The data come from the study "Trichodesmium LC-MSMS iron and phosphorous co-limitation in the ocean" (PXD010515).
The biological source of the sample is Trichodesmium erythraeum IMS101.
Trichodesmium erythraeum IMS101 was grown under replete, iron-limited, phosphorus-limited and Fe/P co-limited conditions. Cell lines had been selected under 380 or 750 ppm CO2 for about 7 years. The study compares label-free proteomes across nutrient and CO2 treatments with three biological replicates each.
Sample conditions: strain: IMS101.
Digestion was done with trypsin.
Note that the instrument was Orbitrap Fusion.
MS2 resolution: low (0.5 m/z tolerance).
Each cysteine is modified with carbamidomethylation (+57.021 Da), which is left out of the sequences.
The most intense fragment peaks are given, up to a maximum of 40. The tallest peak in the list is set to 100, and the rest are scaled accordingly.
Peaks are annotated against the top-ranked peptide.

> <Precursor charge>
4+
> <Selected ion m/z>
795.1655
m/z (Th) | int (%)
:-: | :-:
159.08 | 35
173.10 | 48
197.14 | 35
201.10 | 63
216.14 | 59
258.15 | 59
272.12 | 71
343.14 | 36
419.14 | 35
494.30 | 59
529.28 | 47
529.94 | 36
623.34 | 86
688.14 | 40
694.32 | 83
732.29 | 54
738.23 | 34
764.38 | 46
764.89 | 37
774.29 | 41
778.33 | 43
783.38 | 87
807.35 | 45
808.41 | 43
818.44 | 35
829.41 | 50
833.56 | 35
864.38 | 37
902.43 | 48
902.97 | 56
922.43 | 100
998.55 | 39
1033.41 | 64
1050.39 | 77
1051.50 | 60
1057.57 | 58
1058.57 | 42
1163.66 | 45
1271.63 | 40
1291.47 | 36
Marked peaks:
494.30,y4
623.34,y5 +E
694.32,y6 +A
807.35,y7 +L
922.43,y8 +D
1050.39,y9 +Q
1163.66,y10 +I
1291.47,y11 +Q
159.08,b2 +SA
272.12,b3 +I
343.14,b4 +A
818.44,b8
1271.63,b13
1051.50,y9 iso1
Best match: SAIAYGVRPVVGTTGLSQEQIQDLAEFAEK
P(correct): 99%
Modified residues: none
Molecular formula: C140H225N37O47
Calculated mass: 3176.6354 Da
Share of listed intensity explained: 40%
Backbone bonds with an ion: 13 of 29
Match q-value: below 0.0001
Source protein: 4-hydroxy-tetrahydrodipicolinate reductase (dapB, Q10YI1)
Position in protein: 97-126
Taxon: Trichodesmium erythraeum
Neutral mass: 3176.633 Da